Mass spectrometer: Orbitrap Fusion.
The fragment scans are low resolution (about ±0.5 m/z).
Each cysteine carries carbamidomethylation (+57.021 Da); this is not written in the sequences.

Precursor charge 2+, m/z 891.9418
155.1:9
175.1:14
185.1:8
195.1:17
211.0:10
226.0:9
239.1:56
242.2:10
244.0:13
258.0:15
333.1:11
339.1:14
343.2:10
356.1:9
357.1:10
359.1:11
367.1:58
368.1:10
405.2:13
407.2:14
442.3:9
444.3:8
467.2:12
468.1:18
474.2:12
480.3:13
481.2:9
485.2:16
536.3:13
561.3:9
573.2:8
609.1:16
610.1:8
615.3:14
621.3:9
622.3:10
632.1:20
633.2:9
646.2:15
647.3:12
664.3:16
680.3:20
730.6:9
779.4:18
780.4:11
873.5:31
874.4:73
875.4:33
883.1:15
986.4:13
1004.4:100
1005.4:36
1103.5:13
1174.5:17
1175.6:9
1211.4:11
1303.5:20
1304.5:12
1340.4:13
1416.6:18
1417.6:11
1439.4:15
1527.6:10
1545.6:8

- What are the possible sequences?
  THQIEAVPTSSASDGFK(+8)
ID confidence: secure, 99%
Next best: -

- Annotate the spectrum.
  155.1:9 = y1
175.1:14 = ?
185.1:8 = ?
195.1:17 = ?
211.0:10 = a2
226.0:9 = ?
239.1:56 = b2
242.2:10 = ?
244.0:13 = ?
258.0:15 = ?
333.1:11 = ?
339.1:14 = a3
343.2:10 = ?
356.1:9 = ?
357.1:10 = ?
359.1:11 = y3
367.1:58 = b3
368.1:10 = b3 M+1
405.2:13 = ?
407.2:14 = ?
442.3:9 = ?
444.3:8 = ?
467.2:12 = ?
468.1:18 = ?
474.2:12 = y4
480.3:13 = b4
481.2:9 = ?
485.2:16 = ?
536.3:13 = ?
561.3:9 = y5
573.2:8 = ?
609.1:16 = b5
610.1:8 = b5 M+1
615.3:14 = y6-NH3
621.3:9 = ?
622.3:10 = ?
632.1:20 = y6
633.2:9 = y6 M+1
646.2:15 = ?
647.3:12 = ?
664.3:16 = ?
680.3:20 = b6
730.6:9 = ?
779.4:18 = b7
780.4:11 = b7 M+1
873.5:31 = ?
874.4:73 = ?
875.4:33 = ?
883.1:15 = prec-H2O^2+
986.4:13 = y10-H2O
1004.4:100 = y10
1005.4:36 = y10 M+1
1103.5:13 = y11
1174.5:17 = y12
1175.6:9 = y12 M+1
1211.4:11 = ?
1303.5:20 = y13
1304.5:12 = y13 M+1
1340.4:13 = ?
1416.6:18 = y14
1417.6:11 = y14 M+1
1439.4:15 = ?
1527.6:10 = ?
1545.6:8 = ?

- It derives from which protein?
  Sterol carrier protein 2 (SCP2, P22307), residues 416 to 432.